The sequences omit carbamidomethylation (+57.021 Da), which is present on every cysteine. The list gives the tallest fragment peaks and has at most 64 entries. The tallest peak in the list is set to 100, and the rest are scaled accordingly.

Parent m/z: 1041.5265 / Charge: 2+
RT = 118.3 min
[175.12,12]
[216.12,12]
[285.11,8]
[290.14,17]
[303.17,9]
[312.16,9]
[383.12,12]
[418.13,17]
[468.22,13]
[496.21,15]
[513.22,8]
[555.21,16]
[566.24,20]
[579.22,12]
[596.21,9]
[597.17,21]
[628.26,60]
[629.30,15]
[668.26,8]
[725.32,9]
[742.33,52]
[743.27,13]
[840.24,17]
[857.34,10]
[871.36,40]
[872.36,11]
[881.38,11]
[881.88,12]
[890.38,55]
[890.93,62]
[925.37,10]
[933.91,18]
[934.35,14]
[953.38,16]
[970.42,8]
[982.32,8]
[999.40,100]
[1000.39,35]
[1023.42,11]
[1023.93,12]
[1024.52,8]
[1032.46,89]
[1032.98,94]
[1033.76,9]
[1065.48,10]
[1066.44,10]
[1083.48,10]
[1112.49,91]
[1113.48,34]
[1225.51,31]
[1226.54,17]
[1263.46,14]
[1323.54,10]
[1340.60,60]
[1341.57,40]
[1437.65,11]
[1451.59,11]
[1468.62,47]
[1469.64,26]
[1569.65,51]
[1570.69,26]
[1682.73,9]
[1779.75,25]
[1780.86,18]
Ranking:
1. QSSPLTQDIIQENPLQDR - firm, 99%
PTMs: none
Elemental formula: C87H144N26O33
Theoretical neutral mass: 2081.0389 Da
Mass error: -0.2 ppm
Share of listed intensity explained: 79%
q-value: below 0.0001
Organism: Mus musculus
Residues whose order the peaks leave open: Q1-S2, E12-N13, P14-L15
Peaks accounted for:
* 175.12 = y1
* 216.12 = b2
* 285.11 = b3-H2O
* 290.14 = y2
* 303.17 = b3
* 383.12 = b4-NH3
* 418.13 = y3
* 496.21 = b5-NH3
* 596.21 = b6-H2O
* 597.17 = b6-NH3
* 628.26 = y5
* 629.30 = y5 isotope
* 725.32 = y6-NH3 or b7-NH3
* 742.33 = y6 or b7
* 840.24 = b8-NH3
* 857.34 = b8
* 871.36 = y7
* 872.36 = y7 isotope
* 881.38 = y15-H2O 2+
* 890.93 = y15 2+
* 933.91 = y16 2+
* 953.38 = b9-NH3
* 970.42 = b9
* 982.32 = y8-NH3
* 999.40 = y8
* 1000.39 = y8 isotope
* 1032.46 = precursor-H2O 2+
* 1065.48 = b10-H2O
* 1066.44 = b10-NH3
* 1083.48 = b10
* 1112.49 = y9
* 1113.48 = y9 isotope
* 1225.51 = y10
* 1226.54 = y10 isotope
* 1323.54 = b12-NH3 or y11-NH3
* 1340.60 = y11
* 1341.57 = y11 isotope
* 1437.65 = b13-NH3
* 1451.59 = y12-NH3
* 1468.62 = y12
* 1469.64 = y12 isotope
* 1569.65 = y13
* 1570.69 = y13 isotope
* 1682.73 = y14
* 1779.75 = y15
* 1780.86 = y15 isotope

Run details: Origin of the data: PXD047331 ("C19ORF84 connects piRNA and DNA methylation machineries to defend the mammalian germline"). Organism(s): Mus musculus. Enzymatic digestion was performed using trypsin. Mass spectrometer Orbitrap Fusion Lumos, fragmentation HCD. Low-resolution MS/MS; allow 0.5 m/z on fragment masses.